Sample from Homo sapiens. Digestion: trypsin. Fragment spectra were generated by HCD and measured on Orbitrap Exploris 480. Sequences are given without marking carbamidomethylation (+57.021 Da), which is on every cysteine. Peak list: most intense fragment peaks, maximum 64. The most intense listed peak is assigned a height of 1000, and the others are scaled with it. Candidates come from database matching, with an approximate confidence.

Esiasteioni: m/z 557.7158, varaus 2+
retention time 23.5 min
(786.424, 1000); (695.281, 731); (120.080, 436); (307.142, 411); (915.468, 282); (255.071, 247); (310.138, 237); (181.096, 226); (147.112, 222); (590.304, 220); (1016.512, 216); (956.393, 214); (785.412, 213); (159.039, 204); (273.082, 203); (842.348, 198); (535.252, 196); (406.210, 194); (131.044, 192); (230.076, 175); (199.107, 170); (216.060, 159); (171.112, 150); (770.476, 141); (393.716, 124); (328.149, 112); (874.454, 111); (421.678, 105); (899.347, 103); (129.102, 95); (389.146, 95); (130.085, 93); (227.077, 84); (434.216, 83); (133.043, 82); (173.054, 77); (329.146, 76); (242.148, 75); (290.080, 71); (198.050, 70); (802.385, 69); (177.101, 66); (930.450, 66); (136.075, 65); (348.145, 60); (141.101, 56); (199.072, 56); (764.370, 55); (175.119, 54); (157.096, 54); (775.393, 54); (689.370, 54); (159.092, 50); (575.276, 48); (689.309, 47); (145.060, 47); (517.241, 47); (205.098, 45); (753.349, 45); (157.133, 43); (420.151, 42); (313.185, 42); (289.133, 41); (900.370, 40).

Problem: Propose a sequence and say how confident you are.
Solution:
#1 (carb)-DGGFCEVCK (prob. 90%)

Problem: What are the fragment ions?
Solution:
Imm-F 120.080
y1-18 129.102
y1-17 130.085
a1 131.044
Imm-C(cam) 133.043
y1 147.112
b1 159.039
b2-18 198.050
b2 216.060
b3-18 255.071
b3 273.082
y2-18 289.133
internal-CE 290.080
y2 307.142
y5^2 348.145
internal-CEV 389.146
y3 406.210
b4 420.151
y6^2 421.678
y4-18 517.241
y4 535.252
y5 695.281
y6 842.348
y8 956.393

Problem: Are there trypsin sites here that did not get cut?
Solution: No missed sites.

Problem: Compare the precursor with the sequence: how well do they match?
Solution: m/z calculated: 557.7182. Resulting error: -4.4 ppm.

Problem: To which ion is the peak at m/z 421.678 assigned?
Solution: m/z 421.678: y6^2, the last 6 residues (FCEVCK), charge 2+.